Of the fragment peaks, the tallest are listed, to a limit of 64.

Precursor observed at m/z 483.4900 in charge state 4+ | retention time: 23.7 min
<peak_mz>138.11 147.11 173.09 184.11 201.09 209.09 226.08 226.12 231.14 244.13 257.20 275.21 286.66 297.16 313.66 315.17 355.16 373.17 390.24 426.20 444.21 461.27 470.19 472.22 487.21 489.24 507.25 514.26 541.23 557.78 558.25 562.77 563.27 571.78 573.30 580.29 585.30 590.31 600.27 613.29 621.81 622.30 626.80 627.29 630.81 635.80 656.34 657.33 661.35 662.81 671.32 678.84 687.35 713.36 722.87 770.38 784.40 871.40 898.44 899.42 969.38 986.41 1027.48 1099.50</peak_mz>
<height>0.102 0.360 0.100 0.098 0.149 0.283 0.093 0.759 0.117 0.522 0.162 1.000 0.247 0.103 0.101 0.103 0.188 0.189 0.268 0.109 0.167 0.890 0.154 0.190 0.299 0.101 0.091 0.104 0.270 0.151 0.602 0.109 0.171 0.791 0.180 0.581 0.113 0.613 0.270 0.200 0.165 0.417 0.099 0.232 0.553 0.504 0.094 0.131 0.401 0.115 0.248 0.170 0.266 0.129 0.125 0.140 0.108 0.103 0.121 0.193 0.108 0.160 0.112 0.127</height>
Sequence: DKENAIDRAEQAEADKK
Match confidence: 50%
Runners-up: DKENALDRAEQAEADKK (50%)
Mass alone cannot separate the I and L versions.
Precursor neutral mass: 1929.931 Da
Marked peaks (best match): 138.11 [y2(2+)] | 147.11 [y1] | 173.09 [int AE-CO] | 201.09 [int AE] | 226.12 [b2-H2O] | 231.14 [y4(2+)] | 244.13 [b2] | 257.20 [y2-H2O] | 275.21 [y2] | 286.66 [y5-H2O(2+)] | 315.17 [int ADK] | 355.16 [b3-H2O] | 373.17 [b3] | 390.24 [y3] | 461.27 [y4] | 470.19 [b4-NH3] | 472.22 [int DRAE] | 487.21 [b4] | 507.25 [b9(2+)] | 541.23 [b5-NH3] | 558.25 [b5] | 562.77 [b10-H2O(2+)] | 563.27 [b10-NH3(2+)] | 571.78 [b10(2+)] | 573.30 [y10(2+)] | 590.31 [y5] | 621.81 [y11-H2O(2+)] | 622.30 [y11-NH3(2+)] | 626.80 [b11-H2O(2+)] | 627.29 [b11-NH3(2+)] | 630.81 [y11(2+)] | 635.80 [b11(2+)] | 661.35 [y6] | 662.81 [b12-NH3(2+)] | 678.84 [y12-NH3(2+)] | 687.35 [y12(2+)] | 722.87 [y13(2+)]

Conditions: The sample under study is from Homo sapiens. Sample conditions: material: saphenous vein tissue; clinical group: normal saphenous vein; extract: 4 M guanidine hydrochloride extract. Fragmentation: HCD.